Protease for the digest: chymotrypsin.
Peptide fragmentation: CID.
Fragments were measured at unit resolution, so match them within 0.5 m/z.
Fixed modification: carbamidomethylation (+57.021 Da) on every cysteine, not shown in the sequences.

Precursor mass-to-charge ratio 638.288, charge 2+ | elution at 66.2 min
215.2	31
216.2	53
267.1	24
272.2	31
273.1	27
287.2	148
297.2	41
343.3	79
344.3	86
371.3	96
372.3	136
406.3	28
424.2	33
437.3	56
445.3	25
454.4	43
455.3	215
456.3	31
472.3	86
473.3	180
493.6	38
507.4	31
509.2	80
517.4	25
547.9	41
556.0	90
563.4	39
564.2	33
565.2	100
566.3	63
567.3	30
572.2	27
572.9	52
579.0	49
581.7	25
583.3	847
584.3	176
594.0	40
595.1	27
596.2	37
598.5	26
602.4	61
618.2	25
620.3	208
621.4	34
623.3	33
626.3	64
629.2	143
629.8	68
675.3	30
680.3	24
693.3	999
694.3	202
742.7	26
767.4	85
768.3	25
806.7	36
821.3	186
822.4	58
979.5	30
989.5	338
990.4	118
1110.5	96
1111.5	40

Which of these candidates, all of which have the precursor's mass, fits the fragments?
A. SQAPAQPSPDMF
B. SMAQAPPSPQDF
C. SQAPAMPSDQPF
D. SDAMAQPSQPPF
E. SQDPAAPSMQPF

A. Matched b and y ions by option: 14 for A, 1 for B, 6 for C, 1 for D and 2 for E.

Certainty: 0.99
Peaks accounted for: 216.2 = b2, 287.2 = b3, 297.2 = y2, 437.3 = b5-H2O, 455.3 = b5, 456.3 = b5 iso1, 509.2 = y4, 583.3 = b6, 584.3 = b6 iso1, 596.2 = y5, 629.2 = precursor-H2O^2+, 675.3 = y6-H2O, 680.3 = b7, 693.3 = y6, 694.3 = y6 iso1, 767.4 = b8, 768.3 = b8 iso1, 821.3 = y7, 822.4 = y7 iso1, 979.5 = b10, 989.5 = y9, 990.4 = y9 iso1, 1110.5 = b11, 1111.5 = b11 iso1